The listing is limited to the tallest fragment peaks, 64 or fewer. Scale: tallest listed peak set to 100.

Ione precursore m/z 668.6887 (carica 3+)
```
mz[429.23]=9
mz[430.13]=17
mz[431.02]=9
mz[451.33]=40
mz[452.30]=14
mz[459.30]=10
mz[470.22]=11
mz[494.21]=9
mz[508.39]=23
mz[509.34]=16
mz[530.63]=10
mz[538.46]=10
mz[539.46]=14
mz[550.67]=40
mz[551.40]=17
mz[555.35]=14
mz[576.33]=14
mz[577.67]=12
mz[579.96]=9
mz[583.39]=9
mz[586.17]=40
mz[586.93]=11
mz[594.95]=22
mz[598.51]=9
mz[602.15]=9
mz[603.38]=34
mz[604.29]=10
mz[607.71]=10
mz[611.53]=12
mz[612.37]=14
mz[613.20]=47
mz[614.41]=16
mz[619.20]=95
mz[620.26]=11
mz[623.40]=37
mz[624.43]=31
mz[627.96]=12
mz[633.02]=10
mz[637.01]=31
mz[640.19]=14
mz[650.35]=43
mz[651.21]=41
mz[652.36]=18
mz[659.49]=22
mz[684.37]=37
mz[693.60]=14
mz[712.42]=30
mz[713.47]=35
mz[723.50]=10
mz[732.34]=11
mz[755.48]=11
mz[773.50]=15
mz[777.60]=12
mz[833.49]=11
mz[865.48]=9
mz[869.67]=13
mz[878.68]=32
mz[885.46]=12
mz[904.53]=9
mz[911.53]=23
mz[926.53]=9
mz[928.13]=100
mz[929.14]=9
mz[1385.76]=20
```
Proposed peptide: (+304.21)-YLYDQLATIC(+57.02)PIVM
Confidence in the match: highly likely
Modifications: a TMTpro tag on the N-terminus and carbamidomethylation on C10
Chemical formula: C86[13C]7H147N17[15N]2O25S2
Bond coverage: 7 of 13
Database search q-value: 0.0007
Protein match: Glutamate--cysteine ligase catalytic subunit (GCLC, P48506)
Residues: 264-277
Taxon: Homo sapiens
Observed mass: 2003.044 Da
Termini: one end was not made by the enzyme
Interpreted peaks: 459.30 -> y4, 586.17 -> b7^2, 619.20 -> y5, 620.26 -> y5+i, 627.96 -> b8-H2O^2, 637.01 -> b8^2, 684.37 -> b9-H2O^2, 693.60 -> b9^2, 732.34 -> y6, 773.50 -> b10^2, 833.49 -> y7, 869.67 -> b12-H2O^2, 878.68 -> b12^2, 904.53 -> y8, 928.13 -> b13^2, 1385.76 -> b9

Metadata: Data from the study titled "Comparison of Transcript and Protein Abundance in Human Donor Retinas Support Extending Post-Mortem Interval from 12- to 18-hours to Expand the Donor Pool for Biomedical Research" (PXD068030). The specimen is from Homo sapiens. Cleavage enzyme: trypsin. Recorded with CID fragmentation (instrument: Orbitrap Eclipse). MS2 resolution: low (0.5 m/z tolerance).